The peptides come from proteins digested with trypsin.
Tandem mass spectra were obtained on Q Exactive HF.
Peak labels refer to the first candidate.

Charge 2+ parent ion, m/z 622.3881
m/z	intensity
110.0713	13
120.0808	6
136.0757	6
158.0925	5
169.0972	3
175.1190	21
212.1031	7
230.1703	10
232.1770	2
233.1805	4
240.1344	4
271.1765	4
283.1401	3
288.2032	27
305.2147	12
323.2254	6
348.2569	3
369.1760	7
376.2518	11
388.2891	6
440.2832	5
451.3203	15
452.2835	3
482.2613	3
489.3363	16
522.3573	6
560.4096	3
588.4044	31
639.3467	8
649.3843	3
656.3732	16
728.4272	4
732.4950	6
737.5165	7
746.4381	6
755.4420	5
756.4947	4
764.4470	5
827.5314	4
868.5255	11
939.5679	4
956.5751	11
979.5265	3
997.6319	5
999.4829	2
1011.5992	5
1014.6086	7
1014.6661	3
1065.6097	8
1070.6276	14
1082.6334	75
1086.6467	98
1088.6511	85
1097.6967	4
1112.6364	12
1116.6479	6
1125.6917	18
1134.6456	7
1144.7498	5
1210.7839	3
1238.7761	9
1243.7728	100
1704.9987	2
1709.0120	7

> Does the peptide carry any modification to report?
Yes - a TMTpro tag on the N-terminus.

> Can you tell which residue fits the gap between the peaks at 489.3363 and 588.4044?
The peaks are 99.0681 apart, matching valine (V) with residue mass 99.0684.

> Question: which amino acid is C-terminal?
Arginine, written R.

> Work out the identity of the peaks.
{"prec": 1243.77, "b3": 588.40, "y2": 288.20, "y1": 175.12, "y6": 656.37, "b2": 489.34, "whole tag": 305.21, "b1": 376.25, "b7": 956.58, "y8": 868.53, "y6-NH3": 639.35, "int PAAE": 369.18, "y7": 755.44, "y1-NH3": 158.09, "y2-NH3": 271.18, "b6": 827.53, "b5": 756.49, "int PAA": 240.13, "a1": 348.26, "int PAAEI": 482.26, "a3": 560.41}

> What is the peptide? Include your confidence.
[TMTpro]-ALVPAAEIR (confident, 99%)

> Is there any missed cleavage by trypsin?
None were missed.

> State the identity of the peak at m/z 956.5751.
mz=956.5751; ion=b7; description=the first 7 residues (ALVPAAE), charge 1+